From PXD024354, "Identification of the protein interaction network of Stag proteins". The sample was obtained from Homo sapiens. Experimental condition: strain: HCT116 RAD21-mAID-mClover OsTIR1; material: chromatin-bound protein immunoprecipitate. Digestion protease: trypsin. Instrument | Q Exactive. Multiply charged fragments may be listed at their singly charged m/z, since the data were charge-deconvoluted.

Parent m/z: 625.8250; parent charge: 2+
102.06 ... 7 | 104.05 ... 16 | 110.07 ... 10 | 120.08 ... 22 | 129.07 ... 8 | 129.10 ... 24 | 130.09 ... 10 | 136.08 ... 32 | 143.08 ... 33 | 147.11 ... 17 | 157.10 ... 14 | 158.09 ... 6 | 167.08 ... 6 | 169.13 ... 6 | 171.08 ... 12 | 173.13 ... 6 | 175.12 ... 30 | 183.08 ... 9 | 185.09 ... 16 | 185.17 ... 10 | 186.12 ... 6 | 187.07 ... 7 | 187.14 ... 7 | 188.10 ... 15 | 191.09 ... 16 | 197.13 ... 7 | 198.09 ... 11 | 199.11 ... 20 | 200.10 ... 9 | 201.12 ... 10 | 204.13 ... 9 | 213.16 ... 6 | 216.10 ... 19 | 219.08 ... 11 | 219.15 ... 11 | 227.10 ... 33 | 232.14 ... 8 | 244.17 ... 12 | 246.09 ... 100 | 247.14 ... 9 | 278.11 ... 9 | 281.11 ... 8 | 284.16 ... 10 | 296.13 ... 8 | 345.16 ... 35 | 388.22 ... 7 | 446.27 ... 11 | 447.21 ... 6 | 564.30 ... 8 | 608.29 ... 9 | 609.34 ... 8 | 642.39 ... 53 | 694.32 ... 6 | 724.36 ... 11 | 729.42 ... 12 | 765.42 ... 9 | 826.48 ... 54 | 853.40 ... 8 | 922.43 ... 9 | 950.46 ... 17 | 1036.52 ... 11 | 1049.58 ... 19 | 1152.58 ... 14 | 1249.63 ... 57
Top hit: [-17.0265]-QSPEPSPVTLGR
Match confidence: 99%
Other candidates: none
Mods: cyclisation to pyroglutamate on the N-terminus
Chemical formula: C54H87N15O19
Error: +4.1 ppm
Bonds covered: 7 of 11
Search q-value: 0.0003
Protein match: Bromodomain adjacent to zinc finger domain protein 1A (BAZ1A, Q9NRL2)
Species: Homo sapiens
Neutral mass: 1249.635 Da
Order not shown by the fragments: Q1-P3, P7-V8, T9-L10
Labelled peaks:
102.06 ... 7 [Imm-E] | 104.05 ... 16 [?] | 110.07 ... 10 [?] | 120.08 ... 22 [?] | 129.07 ... 8 [?] | 129.10 ... 24 [?] | 130.09 ... 10 [?] | 136.08 ... 32 [?] | 143.08 ... 33 [?] | 147.11 ... 17 [?] | 157.10 ... 14 [?] | 158.09 ... 6 [y1-NH3] | 167.08 ... 6 [?] | 169.13 ... 6 [?] | 171.08 ... 12 [a2] | 173.13 ... 6 [?] | 175.12 ... 30 [y1] | 183.08 ... 9 [?] | 185.09 ... 16 [?] | 185.17 ... 10 [?] | 186.12 ... 6 [?] | 187.07 ... 7 [?] | 187.14 ... 7 [?] | 188.10 ... 15 [?] | 191.09 ... 16 [?] | 197.13 ... 7 [?] | 198.09 ... 11 [?] | 199.11 ... 20 [?] | 200.10 ... 9 [?] | 201.12 ... 10 [?] | 204.13 ... 9 [?] | 213.16 ... 6 [?] | 216.10 ... 19 [?] | 219.08 ... 11 [?] | 219.15 ... 11 [?] | 227.10 ... 33 [?] | 232.14 ... 8 [y2] | 244.17 ... 12 [?] | 246.09 ... 100 [?] | 247.14 ... 9 [?] | 278.11 ... 9 [b3-H2O] | 281.11 ... 8 [?] | 284.16 ... 10 [?] | 296.13 ... 8 [b3] | 345.16 ... 35 [?] | 388.22 ... 7 [?] | 446.27 ... 11 [y4] | 447.21 ... 6 [?] | 564.30 ... 8 [?] | 608.29 ... 9 [?] | 609.34 ... 8 [?] | 642.39 ... 53 [y6] | 694.32 ... 6 [?] | 724.36 ... 11 [?] | 729.42 ... 12 [y7] | 765.42 ... 9 [?] | 826.48 ... 54 [y8] | 853.40 ... 8 [?] | 922.43 ... 9 [?] | 950.46 ... 17 [?] | 1036.52 ... 11 [?] | 1049.58 ... 19 [?] | 1152.58 ... 14 [?] | 1249.63 ... 57 [?]